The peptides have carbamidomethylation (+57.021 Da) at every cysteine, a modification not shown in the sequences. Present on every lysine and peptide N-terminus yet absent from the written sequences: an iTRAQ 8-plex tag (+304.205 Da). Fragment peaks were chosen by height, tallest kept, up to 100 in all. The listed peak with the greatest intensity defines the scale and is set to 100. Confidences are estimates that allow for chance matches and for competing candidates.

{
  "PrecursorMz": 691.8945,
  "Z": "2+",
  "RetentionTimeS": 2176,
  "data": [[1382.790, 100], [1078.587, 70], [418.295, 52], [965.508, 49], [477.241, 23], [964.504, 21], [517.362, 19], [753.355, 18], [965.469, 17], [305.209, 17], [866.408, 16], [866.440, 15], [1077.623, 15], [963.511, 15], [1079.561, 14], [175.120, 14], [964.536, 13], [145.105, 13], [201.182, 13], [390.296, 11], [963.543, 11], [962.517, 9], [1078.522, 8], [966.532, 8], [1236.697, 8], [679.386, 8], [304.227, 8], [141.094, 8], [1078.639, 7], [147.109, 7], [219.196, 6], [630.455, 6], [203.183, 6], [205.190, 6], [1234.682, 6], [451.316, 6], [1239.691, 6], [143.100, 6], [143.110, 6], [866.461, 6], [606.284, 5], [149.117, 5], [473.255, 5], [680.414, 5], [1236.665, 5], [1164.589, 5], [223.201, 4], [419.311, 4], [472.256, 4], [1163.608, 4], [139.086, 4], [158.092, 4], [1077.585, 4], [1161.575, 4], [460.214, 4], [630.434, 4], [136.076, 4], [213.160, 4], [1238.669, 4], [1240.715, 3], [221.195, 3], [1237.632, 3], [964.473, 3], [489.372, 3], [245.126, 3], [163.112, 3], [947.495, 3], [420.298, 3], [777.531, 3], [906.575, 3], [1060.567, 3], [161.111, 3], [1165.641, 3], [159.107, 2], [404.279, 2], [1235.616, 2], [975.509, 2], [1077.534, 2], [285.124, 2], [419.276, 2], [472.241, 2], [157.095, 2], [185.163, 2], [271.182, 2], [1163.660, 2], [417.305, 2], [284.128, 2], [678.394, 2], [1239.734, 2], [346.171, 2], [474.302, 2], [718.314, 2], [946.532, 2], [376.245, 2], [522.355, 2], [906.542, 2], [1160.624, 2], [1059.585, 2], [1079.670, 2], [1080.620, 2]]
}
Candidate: LVIFEGGTSR
ID confidence: confident
Also possible: -
Precursor mass error: -9.2 ppm | Matched intensity: 40% | Bond coverage: 6 of 9 | Protein match: HP domain-containing protein (AVIL, A0ABI7X9F4) | Residues: 493-502 | Protein's organism: Felis catus | Observed mass: 1381.774 Da | Residues whose order the peaks leave open: G6-S9
Labelled peaks:
| m/z | ion |
|---|---|
| 158.092 | y1-NH3 |
| 175.120 | y1 |
| 245.126 | y2-NH3 |
| 346.171 | y3-NH3 |
| 390.296 | a1 |
| 418.295 | b1 |
| 460.214 | y5-NH3 |
| 477.241 | y5 |
| 489.372 | a2 |
| 517.362 | b2 |
| 606.284 | y6 |
| 630.455 | b3 |
| 753.355 | y7 |
| 777.531 | b4 |
| 866.440 | y8 |
| 906.575 | b5 |
| 947.495 | y9-H2O |
| 965.508 | y9 |
| 1382.790 | prec |

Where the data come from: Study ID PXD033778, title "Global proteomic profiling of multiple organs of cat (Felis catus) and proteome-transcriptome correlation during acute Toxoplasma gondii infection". Derived from Felis catus. Sample conditions: time: 7 days post-infection. The protein sample was treated with trypsin for digestion. Instrument: TripleTOF 5600.